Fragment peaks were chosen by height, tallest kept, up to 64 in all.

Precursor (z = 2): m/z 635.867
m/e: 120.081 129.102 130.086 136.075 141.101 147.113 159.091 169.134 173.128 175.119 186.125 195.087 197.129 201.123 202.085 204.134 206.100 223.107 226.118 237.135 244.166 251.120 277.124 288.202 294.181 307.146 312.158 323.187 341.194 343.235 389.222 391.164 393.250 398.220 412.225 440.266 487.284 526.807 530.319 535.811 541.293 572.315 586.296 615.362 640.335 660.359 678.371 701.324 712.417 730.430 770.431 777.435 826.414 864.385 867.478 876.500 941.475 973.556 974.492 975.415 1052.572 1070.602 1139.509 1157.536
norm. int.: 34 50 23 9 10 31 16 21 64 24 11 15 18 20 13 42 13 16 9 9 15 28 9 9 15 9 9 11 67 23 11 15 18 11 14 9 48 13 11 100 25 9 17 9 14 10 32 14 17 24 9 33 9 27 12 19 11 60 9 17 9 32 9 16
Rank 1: SLPPVVHTVHGK - confident, 99%
PTMs: none; Calculated mass: 1269.7194 Da; Matched intensity: 61%; Bonds covered: 10 of 11; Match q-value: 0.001; From protein: Liver carboxylesterase 1 (Ces1, Q8VCC2); Species: Mus musculus; Precursor neutral mass: 1269.719 Da; Peptide ends: one end was not made by the enzyme; Residues whose order the peaks leave open: S1-L2
Peak identities: 129.10 y1-H2O, 130.09 y1-NH3, 147.11 y1, 169.13 PV-CO internal, 173.13 a2, 186.13 y2-H2O, 195.09 HG internal, 197.13 PV internal, 201.12 b2, 204.13 y2, 237.14 VH internal, 294.18 PPV internal, 341.19 y3, 389.22 y7 2+, 393.25 PPVV internal, 440.27 y4, 487.28 y9 2+, 526.81 y10-H2O 2+, 535.81 y10 2+, 660.36 y6-H2O, 678.37 y6, 712.42 b7-H2O, 730.43 b7, 777.44 y7, 876.50 y8, 973.56 y9, 1070.60 y10

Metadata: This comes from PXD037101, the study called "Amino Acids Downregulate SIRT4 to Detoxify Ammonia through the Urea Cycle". Sample: Mus musculus. FASP digestion with trypsin, immunoaffinity enrichment of carbamyl-lysine peptides with a pan-anti-carbamyl lysine antibody, desalting; nanoLC C18 reversed-phase on an Orbitrap Fusion Lumos, data-dependent acquisition with HCD fragmentation. The sample: material: liver; extract: carbamyl-lysine peptide immunoenrichment. Digestion protease: trypsin. Instrument used: Orbitrap Fusion Lumos. Fragmentation used: HCD.